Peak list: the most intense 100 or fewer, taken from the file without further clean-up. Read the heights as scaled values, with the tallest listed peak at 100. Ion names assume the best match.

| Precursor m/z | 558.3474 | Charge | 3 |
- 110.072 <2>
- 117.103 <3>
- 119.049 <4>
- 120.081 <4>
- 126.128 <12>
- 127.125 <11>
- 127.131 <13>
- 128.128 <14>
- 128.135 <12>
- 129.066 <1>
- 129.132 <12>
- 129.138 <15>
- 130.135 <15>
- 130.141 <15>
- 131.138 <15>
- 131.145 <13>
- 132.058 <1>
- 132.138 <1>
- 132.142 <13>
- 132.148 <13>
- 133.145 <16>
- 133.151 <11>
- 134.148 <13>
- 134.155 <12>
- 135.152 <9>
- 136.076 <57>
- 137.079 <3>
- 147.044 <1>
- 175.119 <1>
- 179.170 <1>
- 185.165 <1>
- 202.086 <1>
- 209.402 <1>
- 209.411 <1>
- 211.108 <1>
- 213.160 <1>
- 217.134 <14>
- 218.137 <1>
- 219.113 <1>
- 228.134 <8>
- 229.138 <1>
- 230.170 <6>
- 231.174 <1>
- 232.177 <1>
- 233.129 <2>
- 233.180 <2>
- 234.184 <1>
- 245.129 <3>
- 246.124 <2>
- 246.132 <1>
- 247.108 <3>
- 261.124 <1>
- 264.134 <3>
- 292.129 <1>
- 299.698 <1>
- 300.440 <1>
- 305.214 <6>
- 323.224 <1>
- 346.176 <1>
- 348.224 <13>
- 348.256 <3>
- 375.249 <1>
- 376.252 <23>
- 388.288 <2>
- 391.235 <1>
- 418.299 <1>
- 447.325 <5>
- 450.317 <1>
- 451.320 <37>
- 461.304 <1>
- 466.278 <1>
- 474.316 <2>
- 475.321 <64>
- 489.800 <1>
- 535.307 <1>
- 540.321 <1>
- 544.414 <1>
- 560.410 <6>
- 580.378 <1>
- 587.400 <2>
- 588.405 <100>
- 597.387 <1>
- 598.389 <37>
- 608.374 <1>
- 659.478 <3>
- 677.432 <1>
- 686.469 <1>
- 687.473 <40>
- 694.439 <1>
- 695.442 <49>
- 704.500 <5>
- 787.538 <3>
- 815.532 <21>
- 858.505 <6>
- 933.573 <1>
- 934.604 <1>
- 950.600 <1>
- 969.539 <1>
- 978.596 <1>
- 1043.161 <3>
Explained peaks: 451.320 [y1 +K(tmtpro)]; 598.389 [y2 +F]; 299.698 [y2++]; 695.442 [y3 +P]; 348.224 [y3++]; 858.505 [y4 +Y]; 376.252 [b1 +(tmtpro)-A]; 475.321 [b2 +V]; 588.405 [b3 +I]; 687.473 [b4 +V]; 815.532 [b5 +Q]; 978.596 [b6 +Y]; 580.378 [y2-H2O]; 677.432 [y3-H2O]; 969.539 [y5-NH3]; 348.256 [a1]; 447.325 [a2]; 560.410 [a3]; 659.478 [a4]; 787.538 [a5]; 950.600 [a6]; 185.165 [int(VI-CO)]; 213.160 [int(VI)]; 217.134 [int(PF-CO)]; 228.134 [int(VQ)]; 233.129 [int(YP-CO)]; 245.129 [int(PF)]; 261.124 [int(YP)]; 264.134 [int(QY-CO)]; 292.129 [int(QY)]; 120.081 [Imm-F]; 136.076 [Imm-Y]; 305.214 [cleaved tag]; 126.128 [reporter]; 127.125 [reporter]; 127.131 [reporter]; 128.128 [reporter]; 128.135 [reporter]; 129.132 [reporter]; 129.138 [reporter]; 130.135 [reporter]; 130.141 [reporter]; 131.138 [reporter]; 131.145 [reporter]; 132.138 [reporter]; 132.142 [reporter]; 132.148 [reporter]; 133.145 [reporter]; 133.151 [reporter]; 134.148 [reporter]; 134.155 [reporter]; 135.152 [reporter]; 137.079 [Imm-Y isotope]; 218.137 [int(PF-CO) isotope]; 229.138 [int(VQ) isotope]; 246.132 [int(PF) isotope]
Candidates, best first: {"(tmtpro)-AVIVQYPFK(tmtpro)": "high"}
Monoisotopic mass: 1672.0209 Da
Intensity explained: 93%
Cleavages seen: 8 of 8
Protein: Titin (TTN, Q8WZ42)
Protein's organism: Homo sapiens
Order not fixed by the main ion series: none

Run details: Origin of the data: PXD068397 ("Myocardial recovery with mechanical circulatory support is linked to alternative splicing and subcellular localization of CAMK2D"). The sample was obtained from Homo sapiens. Digest: trypsin. Instrument for these spectra: Q Exactive HF-X. Fragments with a clear isotope pattern were recalculated as singly charged ions.